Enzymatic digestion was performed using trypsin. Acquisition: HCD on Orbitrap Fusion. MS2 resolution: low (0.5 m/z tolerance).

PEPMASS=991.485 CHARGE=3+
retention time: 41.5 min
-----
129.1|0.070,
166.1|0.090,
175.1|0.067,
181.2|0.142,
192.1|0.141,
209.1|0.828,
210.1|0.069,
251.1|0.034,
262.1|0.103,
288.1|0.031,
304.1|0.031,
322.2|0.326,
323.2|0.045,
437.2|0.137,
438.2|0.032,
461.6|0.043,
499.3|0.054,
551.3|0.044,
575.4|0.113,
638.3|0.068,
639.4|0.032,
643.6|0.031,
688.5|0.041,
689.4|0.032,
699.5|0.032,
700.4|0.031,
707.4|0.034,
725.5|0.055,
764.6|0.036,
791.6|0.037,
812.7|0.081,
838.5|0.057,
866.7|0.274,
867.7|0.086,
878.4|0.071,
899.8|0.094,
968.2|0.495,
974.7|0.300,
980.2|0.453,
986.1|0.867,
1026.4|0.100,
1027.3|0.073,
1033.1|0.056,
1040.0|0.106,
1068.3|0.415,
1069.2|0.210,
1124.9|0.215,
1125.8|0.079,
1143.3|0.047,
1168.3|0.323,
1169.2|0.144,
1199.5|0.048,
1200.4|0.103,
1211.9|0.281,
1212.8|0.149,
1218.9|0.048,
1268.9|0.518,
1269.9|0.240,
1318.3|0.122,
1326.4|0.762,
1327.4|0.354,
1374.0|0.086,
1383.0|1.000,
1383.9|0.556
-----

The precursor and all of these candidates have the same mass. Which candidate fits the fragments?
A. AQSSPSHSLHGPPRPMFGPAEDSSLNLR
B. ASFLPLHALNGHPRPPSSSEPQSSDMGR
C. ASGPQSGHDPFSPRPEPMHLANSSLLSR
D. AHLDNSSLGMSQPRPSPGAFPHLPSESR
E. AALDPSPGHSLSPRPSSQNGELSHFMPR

Final answer: D, AHLDNSSLGMSQPRPSPGAFPHLPSESR. Matched fragment ions of the b and y series: 4 for A, 2 for B, 8 for C, 25 for D and 3 for E.

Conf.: 0.99
Identified fragments: 175.1 y1 | 181.2 a2 | 192.1 b2-NH3 | 209.1 b2 | 262.1 y2 | 288.1 y5++ | 304.1 b3-H2O | 322.2 b3 | 437.2 b4 | 438.2 b4 13C | 461.6 y8++ | 551.3 b5 | 575.4 y5 | 638.3 b6 | 639.4 b6 13C | 838.5 b8 | 866.7 y16++ | 878.4 b9-NH3 | 968.2 y27+++ | 1026.4 b10 | 1027.3 b10 13C | 1068.3 y20++ | 1124.9 y21++ | 1143.3 b22++ | 1168.3 y22++ | 1199.5 b23++ | 1211.9 y23++ | 1268.9 y24++ | 1326.4 y25++ | 1383.0 y26++